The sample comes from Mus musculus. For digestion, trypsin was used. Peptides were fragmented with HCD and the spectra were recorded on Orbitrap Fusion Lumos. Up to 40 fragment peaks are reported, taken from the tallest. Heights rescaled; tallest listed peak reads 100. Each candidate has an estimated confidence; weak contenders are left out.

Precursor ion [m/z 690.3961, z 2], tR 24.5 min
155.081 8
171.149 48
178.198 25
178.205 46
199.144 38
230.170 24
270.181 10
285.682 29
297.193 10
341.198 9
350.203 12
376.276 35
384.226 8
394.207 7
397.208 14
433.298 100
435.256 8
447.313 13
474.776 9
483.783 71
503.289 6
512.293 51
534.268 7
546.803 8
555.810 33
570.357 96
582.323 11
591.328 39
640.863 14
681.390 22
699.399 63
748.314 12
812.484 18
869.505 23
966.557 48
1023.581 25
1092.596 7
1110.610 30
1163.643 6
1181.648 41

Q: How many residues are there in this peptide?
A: 12 residues.

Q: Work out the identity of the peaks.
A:
376.28	y1 +K[+229.1629]
433.30	y2 +G
570.36	y3 +H
699.40	y4 +E
812.48	y5 +L
869.51	y6 +G
435.26	y6 2+
966.56	y7 +P
483.78	y7 2+
1023.58	y8 +G
512.29	y8 2+
1110.61	y9 +S
555.81	y9 2+
1181.65	y10 +A
591.33	y10 2+
640.86	y11 2+ +V
199.14	b2 +VV
270.18	b3 +A
681.39	b8
474.78	y7-H2O 2+
503.29	y8-H2O 2+
1092.60	y9-H2O
546.80	y9-H2O 2+
1163.64	y10-H2O
582.32	y10-H2O 2+
171.15	a2
155.08	int GP
397.21	int PGLE
534.27	int PGLEH
230.17	intact tag

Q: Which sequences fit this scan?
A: VVASGPGLEHGK[+229.1629] [99%]

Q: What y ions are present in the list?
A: y1, y2, y3, y4, y5, y6, y7, y8, y9, y10 and y11.

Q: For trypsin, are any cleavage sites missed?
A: The peptide contains none.

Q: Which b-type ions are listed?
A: b2, b3 and b8.